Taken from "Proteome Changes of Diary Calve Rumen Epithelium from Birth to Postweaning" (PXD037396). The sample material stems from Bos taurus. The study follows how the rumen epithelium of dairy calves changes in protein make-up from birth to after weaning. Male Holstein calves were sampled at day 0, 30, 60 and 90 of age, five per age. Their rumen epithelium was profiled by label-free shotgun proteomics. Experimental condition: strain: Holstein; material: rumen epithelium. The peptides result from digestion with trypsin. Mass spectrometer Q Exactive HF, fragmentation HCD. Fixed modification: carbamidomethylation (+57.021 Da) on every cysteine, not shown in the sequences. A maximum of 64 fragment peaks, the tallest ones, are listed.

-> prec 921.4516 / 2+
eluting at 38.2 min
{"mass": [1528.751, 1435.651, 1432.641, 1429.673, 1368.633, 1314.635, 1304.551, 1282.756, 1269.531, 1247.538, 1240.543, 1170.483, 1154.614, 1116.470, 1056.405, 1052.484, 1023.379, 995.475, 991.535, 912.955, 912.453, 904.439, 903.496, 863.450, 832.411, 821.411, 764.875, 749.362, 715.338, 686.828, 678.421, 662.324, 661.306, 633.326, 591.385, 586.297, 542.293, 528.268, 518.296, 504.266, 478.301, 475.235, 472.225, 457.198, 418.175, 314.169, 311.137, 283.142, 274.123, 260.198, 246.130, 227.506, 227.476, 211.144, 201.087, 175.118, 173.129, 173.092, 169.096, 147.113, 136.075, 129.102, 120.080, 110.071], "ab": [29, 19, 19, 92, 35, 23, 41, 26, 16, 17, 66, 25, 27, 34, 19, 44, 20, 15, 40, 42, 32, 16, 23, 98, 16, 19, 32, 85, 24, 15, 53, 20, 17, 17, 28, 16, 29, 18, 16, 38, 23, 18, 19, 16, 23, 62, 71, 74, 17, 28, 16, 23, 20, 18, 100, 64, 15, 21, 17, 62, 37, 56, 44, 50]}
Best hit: EALVDCYKPTEEFIK
ID confidence: 0.99
Alternative assignments: nothing close
PTMs: only the fixed ones; Theoretical neutral mass: 1840.8917 Da; Precursor error: -1.7 ppm; Bond coverage: 10 of 14; Neutral mass: 1840.889 Da
What each peak is:
120.080 → immonium F
129.102 → y1-H2O
136.075 → immonium Y
147.113 → y1
173.092 → a2
201.087 → b2
260.198 → y2
314.169 → b3
457.198 → internal-PTEE
518.296 → y4-H2O
528.268 → b5
715.338 → y11++
749.362 → y6-NH3
764.875 → y12++
821.411 → y13++
863.450 → y7
912.453 → parent-H2O++
912.955 → parent-NH3++
991.535 → y8
1154.614 → y9
1314.635 → y10
1429.673 → y11
1435.651 → b12
1528.751 → y12